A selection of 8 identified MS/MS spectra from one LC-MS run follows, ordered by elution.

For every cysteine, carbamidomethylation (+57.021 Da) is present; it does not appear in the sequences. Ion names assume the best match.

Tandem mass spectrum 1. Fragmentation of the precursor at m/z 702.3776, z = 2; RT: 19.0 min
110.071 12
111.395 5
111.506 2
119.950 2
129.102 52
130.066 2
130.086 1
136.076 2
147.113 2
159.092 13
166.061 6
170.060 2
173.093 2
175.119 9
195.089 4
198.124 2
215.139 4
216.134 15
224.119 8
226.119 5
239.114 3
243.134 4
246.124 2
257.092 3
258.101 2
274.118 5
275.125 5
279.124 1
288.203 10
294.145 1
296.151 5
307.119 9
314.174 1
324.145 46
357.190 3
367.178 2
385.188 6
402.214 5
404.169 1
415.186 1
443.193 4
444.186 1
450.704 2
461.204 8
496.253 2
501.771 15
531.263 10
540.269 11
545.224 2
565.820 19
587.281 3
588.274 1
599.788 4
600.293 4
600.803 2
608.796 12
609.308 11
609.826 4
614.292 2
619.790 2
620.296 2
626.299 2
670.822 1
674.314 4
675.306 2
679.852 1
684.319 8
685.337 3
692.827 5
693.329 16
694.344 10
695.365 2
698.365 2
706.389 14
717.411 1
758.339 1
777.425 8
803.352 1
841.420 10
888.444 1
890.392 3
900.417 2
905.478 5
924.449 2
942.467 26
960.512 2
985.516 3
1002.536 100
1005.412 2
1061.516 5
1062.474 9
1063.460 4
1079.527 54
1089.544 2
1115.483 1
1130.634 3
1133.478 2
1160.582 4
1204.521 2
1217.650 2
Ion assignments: 136.08 = immonium Y | 159.09 = immonium W | 175.12 = y1+ | 246.12 = a2+ | 274.12 = b2+ | 385.19 = b3-NH3+ | 402.21 = b3+ | 496.25 = y4+ | 501.77 = y9++ | 565.82 = y10++ | 609.31 = b5-H2O+ | 698.37 = b6+ | 706.39 = y6+ | 777.43 = y7+ | 905.48 = y8+ | 985.52 = y9-NH3+ | 1002.54 = y9+ | 1130.63 = y10+
Suggested sequence: WSKPQAPITGYR
Probability: 99%
Further peaks fit a co-eluting peptide: ATDDAAAAAAAAAGDSESPGEER [z=3] - 173.09 = b2+ | 545.22 = b6+ | 587.28 = y5+ | 674.31 = y6+ | 803.35 = y7+ | 1005.41 = y9+

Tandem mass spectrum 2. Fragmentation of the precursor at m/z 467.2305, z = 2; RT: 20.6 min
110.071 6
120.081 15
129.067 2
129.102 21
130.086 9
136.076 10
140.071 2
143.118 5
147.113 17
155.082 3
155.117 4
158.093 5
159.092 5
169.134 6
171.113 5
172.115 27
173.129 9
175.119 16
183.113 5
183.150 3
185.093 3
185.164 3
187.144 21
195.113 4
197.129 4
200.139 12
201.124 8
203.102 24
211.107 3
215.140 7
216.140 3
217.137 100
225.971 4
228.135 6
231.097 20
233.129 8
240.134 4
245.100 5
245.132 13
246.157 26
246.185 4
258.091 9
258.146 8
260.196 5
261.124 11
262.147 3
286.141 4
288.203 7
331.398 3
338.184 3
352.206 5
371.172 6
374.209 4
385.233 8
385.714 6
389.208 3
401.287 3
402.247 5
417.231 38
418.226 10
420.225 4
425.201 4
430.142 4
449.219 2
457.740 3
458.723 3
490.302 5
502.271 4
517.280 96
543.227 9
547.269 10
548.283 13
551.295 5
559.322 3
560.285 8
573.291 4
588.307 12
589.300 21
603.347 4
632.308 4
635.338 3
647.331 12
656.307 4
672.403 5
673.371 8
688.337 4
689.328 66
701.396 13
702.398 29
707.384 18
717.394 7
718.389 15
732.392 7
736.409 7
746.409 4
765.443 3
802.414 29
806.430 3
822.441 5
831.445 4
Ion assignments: 129.10 = y1-H2O+ | 130.09 = y1-NH3+ | 147.11 = y1+ | 217.14 = a2+ | 245.13 = b2+ | 260.20 = y2+ | 286.14 = internal-LGD | 371.17 = internal-PCL | 420.23 = y3+ | 430.14 = internal-GDPC | 517.28 = y4+ | 632.31 = y5+ | 689.33 = y6+ | 802.41 = y7+
Suggested sequence: MLGDPCLK
Probability: 99%

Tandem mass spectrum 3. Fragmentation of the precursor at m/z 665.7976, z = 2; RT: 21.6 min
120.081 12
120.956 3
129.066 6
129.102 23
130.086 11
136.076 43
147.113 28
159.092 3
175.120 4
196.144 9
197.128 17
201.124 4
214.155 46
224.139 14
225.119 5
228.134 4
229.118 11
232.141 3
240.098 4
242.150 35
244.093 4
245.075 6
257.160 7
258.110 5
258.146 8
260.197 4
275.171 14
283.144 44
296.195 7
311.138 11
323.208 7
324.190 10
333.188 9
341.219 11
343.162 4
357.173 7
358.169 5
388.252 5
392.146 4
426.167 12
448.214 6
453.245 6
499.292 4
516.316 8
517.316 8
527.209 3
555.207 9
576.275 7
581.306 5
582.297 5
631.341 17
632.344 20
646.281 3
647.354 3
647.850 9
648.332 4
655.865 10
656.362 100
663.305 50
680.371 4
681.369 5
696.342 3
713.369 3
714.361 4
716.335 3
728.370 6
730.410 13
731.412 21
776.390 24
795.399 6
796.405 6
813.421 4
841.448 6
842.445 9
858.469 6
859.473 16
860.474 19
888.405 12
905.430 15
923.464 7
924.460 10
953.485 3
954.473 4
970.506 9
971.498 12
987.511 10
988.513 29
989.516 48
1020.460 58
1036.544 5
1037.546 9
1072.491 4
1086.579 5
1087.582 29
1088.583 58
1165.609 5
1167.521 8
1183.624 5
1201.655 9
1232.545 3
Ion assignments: 120.08 = immonium F | 136.08 = immonium Y | 175.12 = y1+ | 232.14 = y2+ | 283.14 = a2+ | 311.14 = b2+ | 333.19 = y3+ | 392.15 = internal-FDE | 426.17 = b3+ | 448.21 = y4+ | 555.21 = b4+ | 576.28 = y5+ | 646.28 = y6-NH3+ | 663.31 = y6+ | 776.39 = y7+ | 888.41 = y8-NH3+ | 905.43 = y8+ | 1020.46 = y9+ | 1167.52 = y10+
Suggested sequence: YFDEISQDTGR
Probability: 99%
Further peaks fit a co-eluting peptide: QLVEQVDQIQK [z=2] - 147.11 = y1+ | 242.15 = b2+ | 275.17 = y2+ | 341.22 = b3+ | 388.25 = y3+ | 516.32 = y4+ | 631.34 = y5+ | 730.41 = y6+ | 858.47 = y7+ | 987.51 = y8+ | 1086.58 = y9+

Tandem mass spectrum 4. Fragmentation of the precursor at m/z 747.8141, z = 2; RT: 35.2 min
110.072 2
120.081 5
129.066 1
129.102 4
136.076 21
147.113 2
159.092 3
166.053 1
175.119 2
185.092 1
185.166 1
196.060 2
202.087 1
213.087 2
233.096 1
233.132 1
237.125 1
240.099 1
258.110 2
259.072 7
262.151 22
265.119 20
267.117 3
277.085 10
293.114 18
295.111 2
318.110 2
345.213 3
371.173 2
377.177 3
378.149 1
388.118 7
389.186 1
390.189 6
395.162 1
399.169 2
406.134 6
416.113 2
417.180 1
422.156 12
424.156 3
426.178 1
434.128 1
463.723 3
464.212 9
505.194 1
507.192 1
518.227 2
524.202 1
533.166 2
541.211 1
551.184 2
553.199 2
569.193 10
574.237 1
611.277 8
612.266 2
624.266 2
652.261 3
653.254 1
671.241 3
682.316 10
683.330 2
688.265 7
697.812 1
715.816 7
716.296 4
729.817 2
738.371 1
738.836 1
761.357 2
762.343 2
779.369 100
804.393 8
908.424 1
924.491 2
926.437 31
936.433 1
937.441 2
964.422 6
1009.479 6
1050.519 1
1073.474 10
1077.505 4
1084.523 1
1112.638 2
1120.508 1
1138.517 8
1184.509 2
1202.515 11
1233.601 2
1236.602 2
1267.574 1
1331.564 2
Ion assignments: 120.08 = immonium F | 136.08 = immonium Y | 175.12 = y1+ | 262.15 = y2+ | 265.12 = a2+ | 267.12 = internal-M[Oxidation]F-CO | 277.09 = internal-EM[Oxidation] | 293.11 = b2+ | 295.11 = internal-M[Oxidation]F | 377.18 = y3+ | 390.19 = y7++ | 422.16 = b3+ | 424.16 = internal-EM[Oxidation]F | 463.72 = y8++ | 464.21 = y4+ | 505.19 = b4-CH4SO+ | 518.23 = internal-PAFSD | 551.18 = b4-H2O+ | 553.20 = internal-EEM[Oxidation]F | 569.19 = b4+ | 611.28 = y5+ | 652.26 = b5-CH4SO+ | 682.32 = y6+ | 715.82 = prec-CH4SO++ | 761.36 = y7-H2O+ | 762.34 = y7-NH3+ | 779.37 = y7+ | 908.42 = y8-H2O+ | 926.44 = y8+ | 1009.48 = y9-CH4SO+ | 1073.47 = y9+ | 1138.52 = y10-CH4SO+ | 1184.51 = y10-H2O+ | 1202.52 = y10+ | 1331.56 = y11+
Suggested sequence: YEEM[Oxidation]FPAFSDSR
Probability: 99%
Further peaks fit a co-eluting peptide: EMGVLCPTGCELK [z=2] - 147.11 = y1+ | 318.11 = b3+ | 417.18 = b4+ | 804.39 = y7+ | 964.42 = y8+ | 1077.51 = y9+ | 1233.60 = y11+

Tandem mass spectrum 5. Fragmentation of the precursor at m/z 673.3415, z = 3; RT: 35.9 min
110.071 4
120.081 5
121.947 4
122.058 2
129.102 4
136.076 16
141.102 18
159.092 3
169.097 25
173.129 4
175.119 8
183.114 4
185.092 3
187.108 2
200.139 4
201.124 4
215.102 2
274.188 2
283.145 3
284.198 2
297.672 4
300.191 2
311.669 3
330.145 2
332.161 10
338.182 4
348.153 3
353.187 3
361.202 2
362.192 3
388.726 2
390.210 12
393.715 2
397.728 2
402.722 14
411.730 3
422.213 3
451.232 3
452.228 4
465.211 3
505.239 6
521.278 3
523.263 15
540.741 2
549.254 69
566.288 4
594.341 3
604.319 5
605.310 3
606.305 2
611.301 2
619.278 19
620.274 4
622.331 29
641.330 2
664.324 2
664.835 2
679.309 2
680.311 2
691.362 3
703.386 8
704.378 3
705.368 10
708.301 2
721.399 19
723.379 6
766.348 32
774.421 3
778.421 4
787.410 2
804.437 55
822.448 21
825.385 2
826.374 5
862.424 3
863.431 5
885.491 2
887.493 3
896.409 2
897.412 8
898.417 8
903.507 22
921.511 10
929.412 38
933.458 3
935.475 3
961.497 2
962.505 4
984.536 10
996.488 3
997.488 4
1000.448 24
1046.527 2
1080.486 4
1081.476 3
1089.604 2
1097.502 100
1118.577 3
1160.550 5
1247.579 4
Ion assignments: 110.07 = immonium H | 120.08 = immonium F | 136.08 = immonium Y | 141.10 = internal-PA-CO | 169.10 = internal-PA | 173.13 = a2+ | 175.12 = y1+ | 183.11 = b2-H2O+ | 201.12 = b2+ | 300.19 = internal-VVT | 311.67 = b6++ | 332.16 = internal-PAY | 338.18 = b3+ | 361.20 = b7++ | 390.21 = y3+ | 402.72 = b8-H2O++ | 411.73 = b8++ | 422.21 = internal-VHNA | 452.23 = b4+ | 465.21 = y7++ | 505.24 = y4+ | 523.26 = b5+ | 540.74 = y9-NH3++ | 549.25 = y9++ | 604.32 = b6-H2O+ | 605.31 = b6-NH3+ | 619.28 = y5+ | 622.33 = b6+ | 691.36 = b13-H2O++ | 703.39 = b7-H2O+ | 704.38 = b7-NH3+ | 708.30 = internal-PAYFND | 721.40 = b7+ | 766.35 = y6+ | 804.44 = b8-H2O+ | 822.45 = b8+ | 903.51 = b9-H2O+ | 921.51 = b9+ | 929.41 = y7+ | 1000.45 = y8+ | 1089.60 = b11+ | 1097.50 = y9+
Suggested sequence: TVHNAVVTVPAYFNDSQR
Probability: 99%

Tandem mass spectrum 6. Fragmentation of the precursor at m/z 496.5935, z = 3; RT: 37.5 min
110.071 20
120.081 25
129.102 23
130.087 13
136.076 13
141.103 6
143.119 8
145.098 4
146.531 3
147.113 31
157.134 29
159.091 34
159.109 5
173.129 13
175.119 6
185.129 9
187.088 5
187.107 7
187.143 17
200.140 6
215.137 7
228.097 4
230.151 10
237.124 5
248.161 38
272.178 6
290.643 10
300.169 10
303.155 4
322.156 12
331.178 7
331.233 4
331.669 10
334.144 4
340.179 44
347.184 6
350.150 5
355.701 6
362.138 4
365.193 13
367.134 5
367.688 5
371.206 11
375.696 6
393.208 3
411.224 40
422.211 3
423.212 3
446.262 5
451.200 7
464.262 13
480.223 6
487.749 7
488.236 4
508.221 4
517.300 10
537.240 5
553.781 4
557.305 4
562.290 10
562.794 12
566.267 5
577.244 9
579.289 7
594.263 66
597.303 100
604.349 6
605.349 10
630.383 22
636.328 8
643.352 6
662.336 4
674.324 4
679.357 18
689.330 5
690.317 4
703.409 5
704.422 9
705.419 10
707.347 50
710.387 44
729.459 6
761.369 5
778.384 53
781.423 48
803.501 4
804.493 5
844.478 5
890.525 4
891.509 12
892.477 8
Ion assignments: 110.07 = immonium H | 129.10 = y1-H2O+ | 130.09 = y1-NH3+ | 136.08 = immonium Y | 147.11 = y1+ | 157.13 = internal-IA-CO | 159.09 = immonium W | 185.13 = internal-IA | 200.14 = a2+ | 230.15 = y2-H2O+ | 248.16 = y2+ | 272.18 = internal-IW-CO | 290.64 = y4-NH3++ | 300.17 = internal-IW | 322.16 = internal-WY-CO | 347.18 = b3-H2O+ | 350.15 = internal-WY | 355.70 = y5++ | 365.19 = b3+ | 367.13 = internal-HGDG | 371.21 = internal-AIW | 393.21 = y3-H2O+ | 411.22 = y3+ | 422.21 = b4+ | 451.20 = internal-WYT | 537.24 = b5+ | 553.78 = y10-NH3++ | 562.29 = y10++ | 562.79 = y10++ iso1 | 566.27 = a6+ | 579.29 = y4-H2O+ | 594.26 = b6+ | 597.30 = y4+ | 689.33 = b7-H2O+ | 690.32 = b7-NH3+ | 707.35 = b7+ | 710.39 = y5+ | 778.38 = b8+ | 781.42 = y6+
Suggested sequence: NLHGDGIAIWYTK
Probability: 99%

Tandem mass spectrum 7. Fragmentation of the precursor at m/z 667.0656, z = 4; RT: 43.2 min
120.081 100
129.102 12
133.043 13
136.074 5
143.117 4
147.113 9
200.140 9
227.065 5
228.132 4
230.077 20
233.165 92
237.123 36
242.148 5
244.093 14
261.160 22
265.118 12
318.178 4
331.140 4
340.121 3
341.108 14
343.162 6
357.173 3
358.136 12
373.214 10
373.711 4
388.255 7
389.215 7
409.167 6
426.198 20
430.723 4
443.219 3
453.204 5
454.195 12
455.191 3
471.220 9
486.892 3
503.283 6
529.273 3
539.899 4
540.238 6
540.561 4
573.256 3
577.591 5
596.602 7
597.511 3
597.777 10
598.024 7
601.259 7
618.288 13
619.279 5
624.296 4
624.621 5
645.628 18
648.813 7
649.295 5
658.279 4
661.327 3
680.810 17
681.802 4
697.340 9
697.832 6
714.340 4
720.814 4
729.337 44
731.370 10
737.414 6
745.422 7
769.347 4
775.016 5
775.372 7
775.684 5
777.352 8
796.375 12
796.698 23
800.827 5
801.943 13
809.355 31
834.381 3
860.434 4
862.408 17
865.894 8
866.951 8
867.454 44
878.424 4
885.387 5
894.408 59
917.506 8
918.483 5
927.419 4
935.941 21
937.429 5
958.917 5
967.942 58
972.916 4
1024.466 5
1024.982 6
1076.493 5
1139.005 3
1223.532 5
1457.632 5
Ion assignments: 120.08 = immonium F | 129.10 = y1-H2O+ | 133.04 = immonium C(cam) | 147.11 = y1+ | 200.14 = internal-NI-CO | 228.13 = internal-NI | 230.08 = internal-DN | 233.17 = a2+ | 242.15 = internal-IQ | 244.09 = internal-QD | 261.16 = b2+ | 318.18 = internal-IFG | 343.16 = internal-DNI | 358.14 = internal-QDN | 373.21 = y6++ | 388.26 = y3+ | 389.22 = b3+ | 430.72 = y7++ | 471.22 = internal-IQDN | 503.28 = y4+ | 539.90 = y13+++ | 540.24 = y13+++ iso1 | 577.59 = y14+++ | 596.60 = y15+++ | 601.26 = b5-NH3+ | 618.29 = b5+ | 645.63 = y16+++ | 648.81 = y11-CH4SO++ | 680.81 = y11++ | 697.34 = y12-CH4SO++ | 714.34 = b6-NH3+ | 720.81 = y12-NH3++ | 729.34 = y12++ | 731.37 = b6+ | 745.42 = y6+ | 777.35 = y13-CH4SO++ | 800.83 = y13-NH3++ | 809.36 = y13++ | 860.43 = y7+ | 862.41 = y15-CH4SO++ | 865.89 = y14++ | 878.42 = b7+ | 885.39 = y15-H2O++ | 894.41 = y15++ | 935.94 = y16-CH4SO++ | 958.92 = y16-H2O++ | 967.94 = y16++ | 1024.47 = y17++ | 1139.01 = y19++
Suggested sequence: FIQDNIFGICPHM[Oxidation]TDDNKDQLK
Probability: 99%

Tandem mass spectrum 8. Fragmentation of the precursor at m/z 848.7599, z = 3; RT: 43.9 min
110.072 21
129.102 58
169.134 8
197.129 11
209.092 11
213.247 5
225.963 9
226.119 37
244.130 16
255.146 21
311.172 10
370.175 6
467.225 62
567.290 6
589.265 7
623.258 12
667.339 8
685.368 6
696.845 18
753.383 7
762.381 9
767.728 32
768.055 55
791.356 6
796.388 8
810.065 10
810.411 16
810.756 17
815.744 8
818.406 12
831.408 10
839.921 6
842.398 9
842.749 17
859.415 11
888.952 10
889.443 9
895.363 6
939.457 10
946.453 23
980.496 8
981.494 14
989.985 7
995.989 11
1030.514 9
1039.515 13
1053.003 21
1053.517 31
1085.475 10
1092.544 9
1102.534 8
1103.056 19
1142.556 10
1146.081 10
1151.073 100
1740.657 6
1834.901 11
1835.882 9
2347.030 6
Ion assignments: 110.07 = immonium H | 169.13 = internal-PV-CO | 197.13 = internal-PV | 226.12 = b2-H2O+ | 244.13 = b2+ | 255.15 = y2+ | 311.17 = internal-PVN | 370.18 = y3+ | 467.23 = y4+ | 667.34 = y6+ | 796.39 = y7+ | 810.41 = y22+++ | 818.41 = b15++ | 842.75 = prec-H2O+++ | 888.95 = y16++ | 939.46 = b17++ | 946.45 = y17++ | 980.50 = y9+ | 981.49 = b18-NH3++ | 989.99 = b18++ | 995.99 = y18++ | 1030.51 = b19-H2O++ | 1039.52 = b19++ | 1053.00 = y19++ | 1102.53 = y20++ | 1142.56 = y21-NH3++ | 1151.07 = y21++
Suggested sequence: DKPVNVDVDREPAEALETVPDHV
Probability: 99%

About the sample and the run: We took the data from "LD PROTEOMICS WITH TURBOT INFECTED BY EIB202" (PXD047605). This sample is of Scophthalmus maximus origin. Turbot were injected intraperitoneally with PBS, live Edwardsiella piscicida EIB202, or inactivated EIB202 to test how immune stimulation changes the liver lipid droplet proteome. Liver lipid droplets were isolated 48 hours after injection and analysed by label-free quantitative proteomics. Digestion enzyme: trypsin. Fragment spectra were generated by HCD and measured on Q Exactive HF.